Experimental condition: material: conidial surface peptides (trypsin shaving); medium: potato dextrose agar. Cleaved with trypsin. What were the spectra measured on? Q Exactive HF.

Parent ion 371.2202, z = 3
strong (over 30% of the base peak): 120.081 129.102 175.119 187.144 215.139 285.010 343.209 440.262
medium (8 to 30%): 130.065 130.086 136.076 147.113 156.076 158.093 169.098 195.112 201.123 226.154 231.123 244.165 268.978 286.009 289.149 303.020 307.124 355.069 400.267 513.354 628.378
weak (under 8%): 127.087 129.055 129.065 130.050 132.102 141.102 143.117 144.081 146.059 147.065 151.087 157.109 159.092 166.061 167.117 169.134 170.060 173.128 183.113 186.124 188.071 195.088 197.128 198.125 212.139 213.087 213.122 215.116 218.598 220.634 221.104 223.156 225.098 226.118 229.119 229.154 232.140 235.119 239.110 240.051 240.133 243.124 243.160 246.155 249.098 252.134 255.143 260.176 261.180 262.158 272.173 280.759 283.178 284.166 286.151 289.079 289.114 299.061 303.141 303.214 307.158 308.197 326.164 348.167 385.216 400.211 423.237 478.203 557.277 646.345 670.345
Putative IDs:
* TLKVTEPPAR | 50%
* TIKVTEPPAR | 50%
I/L variants: identical fragment masses.
Measured neutral mass: 1110.639 Da
Peaks accounted for under the best match:
y1-H2O: 157.11
y1-NH3: 158.09
y1: 175.12
a2: 187.14
b2-H2O: 197.13
b2: 215.14
y4++: 220.63
y2: 246.16
y3: 343.21
y7++: 385.22
y4-NH3: 423.24
y4: 440.26
y6: 670.35